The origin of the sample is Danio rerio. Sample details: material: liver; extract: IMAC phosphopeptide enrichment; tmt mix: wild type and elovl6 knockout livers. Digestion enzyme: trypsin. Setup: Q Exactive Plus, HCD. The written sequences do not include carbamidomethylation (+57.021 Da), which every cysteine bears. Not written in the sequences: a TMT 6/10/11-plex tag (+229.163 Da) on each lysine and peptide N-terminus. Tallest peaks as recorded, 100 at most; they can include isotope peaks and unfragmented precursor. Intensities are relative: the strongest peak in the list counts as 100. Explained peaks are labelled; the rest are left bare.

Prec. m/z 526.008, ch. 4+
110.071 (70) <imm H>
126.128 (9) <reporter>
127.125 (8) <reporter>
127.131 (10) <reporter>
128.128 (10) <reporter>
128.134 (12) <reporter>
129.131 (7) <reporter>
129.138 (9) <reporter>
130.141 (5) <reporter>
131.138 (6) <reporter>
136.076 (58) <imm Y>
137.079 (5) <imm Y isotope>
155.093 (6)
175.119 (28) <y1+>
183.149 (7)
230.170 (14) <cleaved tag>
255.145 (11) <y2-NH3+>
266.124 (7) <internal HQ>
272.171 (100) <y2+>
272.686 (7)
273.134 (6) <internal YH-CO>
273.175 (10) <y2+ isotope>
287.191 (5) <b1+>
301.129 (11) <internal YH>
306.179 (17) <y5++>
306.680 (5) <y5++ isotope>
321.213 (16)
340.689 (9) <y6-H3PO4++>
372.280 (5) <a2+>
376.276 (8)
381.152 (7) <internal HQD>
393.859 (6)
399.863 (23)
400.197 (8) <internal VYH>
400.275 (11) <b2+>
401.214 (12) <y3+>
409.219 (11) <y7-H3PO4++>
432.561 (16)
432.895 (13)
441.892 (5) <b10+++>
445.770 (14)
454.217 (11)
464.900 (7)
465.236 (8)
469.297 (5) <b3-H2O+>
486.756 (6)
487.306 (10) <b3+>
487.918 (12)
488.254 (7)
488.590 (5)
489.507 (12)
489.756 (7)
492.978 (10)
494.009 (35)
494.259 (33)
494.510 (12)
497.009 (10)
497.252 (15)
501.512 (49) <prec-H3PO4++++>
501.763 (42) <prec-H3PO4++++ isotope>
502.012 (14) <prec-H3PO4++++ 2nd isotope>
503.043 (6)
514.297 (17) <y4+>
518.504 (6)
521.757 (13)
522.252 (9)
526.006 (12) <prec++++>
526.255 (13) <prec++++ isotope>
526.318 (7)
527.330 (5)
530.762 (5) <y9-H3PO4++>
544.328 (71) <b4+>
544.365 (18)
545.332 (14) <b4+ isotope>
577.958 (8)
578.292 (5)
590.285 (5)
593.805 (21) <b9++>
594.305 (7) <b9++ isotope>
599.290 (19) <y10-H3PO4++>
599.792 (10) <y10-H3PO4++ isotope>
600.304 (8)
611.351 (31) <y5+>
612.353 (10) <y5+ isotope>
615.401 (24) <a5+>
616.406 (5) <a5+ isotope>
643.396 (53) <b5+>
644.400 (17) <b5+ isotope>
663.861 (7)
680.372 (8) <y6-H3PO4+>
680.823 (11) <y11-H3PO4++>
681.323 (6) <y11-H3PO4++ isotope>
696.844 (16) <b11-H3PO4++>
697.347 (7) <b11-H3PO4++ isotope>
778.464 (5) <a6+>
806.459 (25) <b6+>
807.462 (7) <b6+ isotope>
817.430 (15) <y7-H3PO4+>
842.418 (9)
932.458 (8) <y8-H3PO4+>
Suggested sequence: GLSGVYHQDHS(ph)PLEPR
Certainty: 0.99
Modifications: phosphorylation on S11 | Elemental formula: C86[13C]4H139N25[15N]O30P | Calculated mass: 2099.9993 Da | Explained intensity: 72% | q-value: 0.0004 | From protein: Protein PRRC2C (prrc2c, A0ACD6B7S9) | Protein's organism: Danio rerio | Precursor neutral mass: 2100.003 Da | Stretches of unproven order: H7-D9